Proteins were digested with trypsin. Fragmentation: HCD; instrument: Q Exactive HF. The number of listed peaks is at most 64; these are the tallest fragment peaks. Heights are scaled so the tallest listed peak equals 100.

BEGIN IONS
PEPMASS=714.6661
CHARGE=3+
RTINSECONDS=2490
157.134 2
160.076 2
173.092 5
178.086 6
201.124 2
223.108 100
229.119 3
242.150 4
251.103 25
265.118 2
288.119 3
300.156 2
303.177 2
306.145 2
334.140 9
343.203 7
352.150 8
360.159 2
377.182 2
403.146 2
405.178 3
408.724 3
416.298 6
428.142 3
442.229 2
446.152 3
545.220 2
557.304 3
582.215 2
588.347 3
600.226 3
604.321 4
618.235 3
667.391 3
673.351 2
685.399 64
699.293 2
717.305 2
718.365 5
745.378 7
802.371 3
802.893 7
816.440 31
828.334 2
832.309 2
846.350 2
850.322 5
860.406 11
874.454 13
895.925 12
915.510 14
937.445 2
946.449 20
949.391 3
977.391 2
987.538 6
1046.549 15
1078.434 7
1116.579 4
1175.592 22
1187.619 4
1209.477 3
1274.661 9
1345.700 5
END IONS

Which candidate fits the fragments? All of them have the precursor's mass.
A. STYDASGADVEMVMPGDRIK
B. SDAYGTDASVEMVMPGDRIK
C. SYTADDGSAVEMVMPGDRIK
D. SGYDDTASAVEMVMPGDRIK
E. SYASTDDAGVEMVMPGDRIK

Candidate C: SYTADDGSAVEMVMPGDRIK. The b and y ion matches total 13 for A, 10 for B, 19 for C, 12 for D and 12 for E.

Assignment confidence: firm, 99%
Peaks accounted for:
- 223.108: a2
- 685.399: y6
- 816.440: y7
- 251.103: b2
- 1175.592: y10
- 946.449: y18++
- 1046.549: y9
- 915.510: y8
- 895.925: y17++
- 860.406: y16++
- 334.140: b3-H2O
- 1274.661: y11
- 352.150: b3
- 745.378: y14++
- 343.203: y6++
- 1078.434: b11-H2O
- 802.893: y15++
- 416.298: y3
- 173.092: TA internal
- 850.322: b9-H2O
- 1345.700: y12
- 288.119: TAD internal
- 588.347: y5
- 405.178: b4-H2O
- 1209.477: b12-H2O
- 229.119: VE internal
- 408.724: y7++
- 949.391: b10-H2O
- 667.391: y6-H2O
- 937.445: y18-H2O++
- 300.156: AVE internal
- 673.351: y12++
- 265.118: YT internal
- 360.159: VEM internal
- 201.124: VE-CO internal
- 403.146: TADD internal